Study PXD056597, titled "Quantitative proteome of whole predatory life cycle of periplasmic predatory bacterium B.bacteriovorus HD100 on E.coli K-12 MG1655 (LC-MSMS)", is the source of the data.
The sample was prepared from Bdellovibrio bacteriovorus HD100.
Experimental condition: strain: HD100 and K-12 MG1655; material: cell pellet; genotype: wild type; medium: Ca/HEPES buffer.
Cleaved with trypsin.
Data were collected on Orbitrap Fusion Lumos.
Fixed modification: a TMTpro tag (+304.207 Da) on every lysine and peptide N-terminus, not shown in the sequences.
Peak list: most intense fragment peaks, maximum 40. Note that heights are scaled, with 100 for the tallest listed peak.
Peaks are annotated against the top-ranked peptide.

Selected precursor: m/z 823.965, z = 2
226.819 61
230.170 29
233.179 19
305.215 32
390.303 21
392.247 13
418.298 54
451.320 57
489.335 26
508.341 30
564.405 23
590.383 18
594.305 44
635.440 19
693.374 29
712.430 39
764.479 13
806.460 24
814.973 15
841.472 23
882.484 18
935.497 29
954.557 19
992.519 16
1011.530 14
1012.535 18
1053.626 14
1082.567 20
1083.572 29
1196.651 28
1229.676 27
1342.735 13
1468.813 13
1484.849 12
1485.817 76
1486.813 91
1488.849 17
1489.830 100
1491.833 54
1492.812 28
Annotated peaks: 305.215: cleaved tag; 392.247: b(1); 451.320: y(1); 508.341: y(2); 594.305: b(3); 693.374: b(4); 712.430: y(4); 806.460: b(5); 841.472: y(5); 935.497: b(6); 954.557: y(6); 992.519: b(7); 1053.626: y(7)
ID: SSDVLEGFGK
ID confidence: 99%
Formula: C61[13C]14H121N13[15N]4O23
Monoisotopic mass: 1645.9172 Da
Cleavages seen: 8 of 9
Source protein: histidine kinase (phoR, Q6MP47)
Location: 184-193
Organism: Bdellovibrio bacteriovorus
Likely also present: IATYEEALK, 2+, precursor 823.49. Ions: 489.335: b(2); 564.405: y(2); 590.383: b(3); 635.440: y(3); 764.479: y(4); 882.484: b(5); 1011.530: b(6); 1082.567: b(7)